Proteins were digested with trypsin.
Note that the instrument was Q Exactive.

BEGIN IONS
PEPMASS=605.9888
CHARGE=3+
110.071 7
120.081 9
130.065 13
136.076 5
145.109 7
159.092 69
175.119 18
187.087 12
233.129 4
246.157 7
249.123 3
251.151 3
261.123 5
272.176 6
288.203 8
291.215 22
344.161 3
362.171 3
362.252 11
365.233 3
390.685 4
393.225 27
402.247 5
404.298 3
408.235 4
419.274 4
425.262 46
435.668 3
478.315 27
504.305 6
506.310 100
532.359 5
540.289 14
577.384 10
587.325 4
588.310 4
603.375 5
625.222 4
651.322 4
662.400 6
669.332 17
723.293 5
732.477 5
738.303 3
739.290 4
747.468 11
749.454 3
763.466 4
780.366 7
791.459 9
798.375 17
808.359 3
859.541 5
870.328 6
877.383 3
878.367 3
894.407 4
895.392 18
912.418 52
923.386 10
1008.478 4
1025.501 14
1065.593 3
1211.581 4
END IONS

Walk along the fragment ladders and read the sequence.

The precursor is at m/z 605.9888, its charge is 3+, and its neutral mass is 1814.945 Da.

y series from the C-terminal end, starting value H2O + H+ (19.018):
y1 175.119: +156.101 = R
y2 288.203: +113.084 = L/I
y3 425.262: +137.059 = H
y4 540.289: +115.027 = D
y5 669.332: +129.043 = E
y6 798.375: +129.043 = E
y7 912.418: +114.043 = N
y8 1025.501: +113.083 = L/I
y9 1211.581: +186.080 = W
From the last y ion up to MH+: 604.37 = a stretch of undetermined residues

b fragments, read from the N-terminus, starting with one proton (1.007):
b1 246.157: +245.150 = T with the terminal +144.10
b2 393.225: +147.068 = F
b3 506.310: +113.085 = L/I
b5 791.459: +285.149 = a gap that fits E + R, or V + W (order open)

Joining the ladders at b 506.310 and y 1211.581: 99.07 = V

Peptide: (+144.10)-TFLVWINEEDHLR | calculated mass: 1814.944 Da. The ladders do not distinguish L from I.

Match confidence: very strong
Matched peaks: b3+ 506.310, immonium W 159.092, y7+ 912.418, y3+ 425.262, b2+ 393.225, a3+ 478.315, y7-NH3+ 895.392, y1+ 175.119, y5+ 669.332, y6+ 798.375, y4+ 540.289, y8+ 1025.501, immonium F 120.081, b5+ 791.459, y2+ 288.203, immonium H 110.071, b1+ 246.157, y6-H2O+ 780.366, whole tag 145.109, y3-NH3+ 408.235, a5+ 763.466, y8-NH3+ 1008.478, y9+ 1211.581, y7-H2O+ 894.407, y5-H2O+ 651.322, y6-H2O++ 390.685, int HL 251.151, a2+ 365.233